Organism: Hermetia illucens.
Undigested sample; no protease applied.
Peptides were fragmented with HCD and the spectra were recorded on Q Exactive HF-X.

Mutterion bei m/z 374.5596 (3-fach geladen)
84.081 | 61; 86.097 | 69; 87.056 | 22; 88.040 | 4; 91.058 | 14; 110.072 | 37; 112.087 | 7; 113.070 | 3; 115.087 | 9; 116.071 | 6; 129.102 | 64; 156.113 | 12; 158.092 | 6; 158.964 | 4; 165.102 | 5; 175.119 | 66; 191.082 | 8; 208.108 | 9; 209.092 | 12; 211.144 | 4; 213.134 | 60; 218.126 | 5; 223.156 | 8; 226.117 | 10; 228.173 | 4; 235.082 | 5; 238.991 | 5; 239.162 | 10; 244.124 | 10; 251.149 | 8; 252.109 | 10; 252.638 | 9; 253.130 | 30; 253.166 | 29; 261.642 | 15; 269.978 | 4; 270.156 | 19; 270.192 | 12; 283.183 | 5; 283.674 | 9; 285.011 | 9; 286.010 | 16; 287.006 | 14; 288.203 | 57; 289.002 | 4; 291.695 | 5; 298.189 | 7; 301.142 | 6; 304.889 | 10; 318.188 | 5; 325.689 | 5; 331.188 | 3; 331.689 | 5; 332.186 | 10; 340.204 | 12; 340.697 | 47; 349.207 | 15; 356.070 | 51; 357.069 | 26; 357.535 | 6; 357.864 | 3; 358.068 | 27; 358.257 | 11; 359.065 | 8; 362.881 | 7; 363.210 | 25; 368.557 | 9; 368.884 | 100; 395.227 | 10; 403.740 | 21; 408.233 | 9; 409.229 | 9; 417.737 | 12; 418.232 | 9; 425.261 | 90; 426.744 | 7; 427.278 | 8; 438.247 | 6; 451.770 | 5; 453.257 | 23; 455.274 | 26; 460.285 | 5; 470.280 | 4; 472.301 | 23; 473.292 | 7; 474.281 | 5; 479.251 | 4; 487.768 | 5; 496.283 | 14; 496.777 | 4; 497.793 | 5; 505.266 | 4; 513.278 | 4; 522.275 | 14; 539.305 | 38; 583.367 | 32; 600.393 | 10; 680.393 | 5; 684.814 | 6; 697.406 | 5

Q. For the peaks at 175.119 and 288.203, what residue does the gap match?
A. Gap 113.084: leucine or isoleucine (L/I), residue mass 113.084.

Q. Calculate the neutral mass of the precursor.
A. First m/z − 1.00728, then × 3: 1120.657 Da.

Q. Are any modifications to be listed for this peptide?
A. Modifications to report: none.

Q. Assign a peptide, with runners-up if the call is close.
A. LRANKNHIR
Match probability: 0.99

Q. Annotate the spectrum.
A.
- y1, 175.119
- y2, 288.203
- y3, 425.261
- y3++, 213.134
- y4, 539.305
- y4++, 270.156
- y7++, 426.744
- b2, 270.192
- b4, 455.274
- b5, 583.367
- b6, 697.406
- b6++, 349.207
- b7++, 417.737
- b8++, 474.281
- y1-NH3, 158.092
- y3-NH3, 408.233
- y4-NH3, 522.275
- y4-NH3++, 261.642
- y5-NH3++, 325.689
- y7-NH3++, 418.232
- y8-NH3++, 496.283
- b2-NH3, 253.166
- b4-NH3, 438.247
- b5-H2O++, 283.183
- b5-NH3++, 283.674
- b6-H2O++, 340.204
- b6-NH3++, 340.697
- b7-NH3++, 409.229
- a4, 427.278
- prec-H2O+++, 368.557
- prec-NH3+++, 368.884
- int. HI-CO, 223.156
- int. HI, 251.149
- int. NH, 252.109
- int. RANK, 470.280
- imm(K-NH3), 84.081
- imm(L/I), 86.097
- imm(N), 87.056
- imm(H), 110.072
- imm(R-NH3), 112.087

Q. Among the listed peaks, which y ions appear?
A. y1, y2, y3, y4 and y7.

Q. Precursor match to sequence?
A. theoretical_mz=374.5599; error=-0.7 ppm.

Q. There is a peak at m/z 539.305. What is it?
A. It is y4 at m/z 539.305: the last 4 residues (NHIR), charge 1+.

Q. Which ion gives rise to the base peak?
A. m/z 368.884, ion prec-NH3+++, the whole peptide after loss of ammonia.